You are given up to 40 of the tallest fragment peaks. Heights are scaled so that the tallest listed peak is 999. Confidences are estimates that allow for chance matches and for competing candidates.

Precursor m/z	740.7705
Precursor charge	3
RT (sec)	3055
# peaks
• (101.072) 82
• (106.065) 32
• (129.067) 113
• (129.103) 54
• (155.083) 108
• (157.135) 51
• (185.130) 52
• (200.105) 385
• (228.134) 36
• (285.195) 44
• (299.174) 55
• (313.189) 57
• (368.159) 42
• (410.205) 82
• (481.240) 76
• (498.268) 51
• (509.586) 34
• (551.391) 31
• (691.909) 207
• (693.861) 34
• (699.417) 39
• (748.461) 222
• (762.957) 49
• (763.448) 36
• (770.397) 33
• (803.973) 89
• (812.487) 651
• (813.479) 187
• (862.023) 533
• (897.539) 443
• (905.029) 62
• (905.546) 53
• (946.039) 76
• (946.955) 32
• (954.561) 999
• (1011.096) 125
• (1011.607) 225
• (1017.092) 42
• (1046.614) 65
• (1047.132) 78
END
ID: GAALNAVQIAELLLERGQVRV, 90%
PTMs: none | Chemical formula: C97H170N30O29 | Matched intensity: 83% | Backbone bonds with an ion: 8 of 20 | Order not shown by the fragments: G1-A2, A10-V21
Peaks accounted for:
m/z 101.072: a2+
m/z 129.067: b2+
m/z 157.135: int. AL-CO
m/z 185.130: int. AL
m/z 200.105: b3+
m/z 228.134: int. LN
m/z 285.195: a4+
m/z 299.174: int. ALN
m/z 313.189: b4+
m/z 410.205: b5-NH3+
m/z 481.240: b6-NH3+
m/z 498.268: b6+
m/z 691.909: y12++
m/z 748.461: y13++
m/z 803.973: y14-NH3++
m/z 812.487: y14++
m/z 862.023: y15++
m/z 897.539: y16++
m/z 946.039: y17-NH3++
m/z 954.561: y17++
m/z 1011.096: y18++
m/z 1011.607: y18++ isotope
m/z 1046.614: y19++

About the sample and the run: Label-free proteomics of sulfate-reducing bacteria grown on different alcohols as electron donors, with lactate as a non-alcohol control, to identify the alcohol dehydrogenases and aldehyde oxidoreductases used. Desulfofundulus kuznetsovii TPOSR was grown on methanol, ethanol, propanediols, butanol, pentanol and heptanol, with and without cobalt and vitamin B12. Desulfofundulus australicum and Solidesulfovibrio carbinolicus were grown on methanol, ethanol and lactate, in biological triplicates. Experimental condition: material: cells; genotype: wild type; treatment: electron donor: methanol; dose: 20 mM; medium: sulfate basal medium with cobalt and vitamin B12; time: mid-exponential phase. Proteolysis: trypsin. Spectra were recorded on Orbitrap Exploris 480 using HCD fragmentation.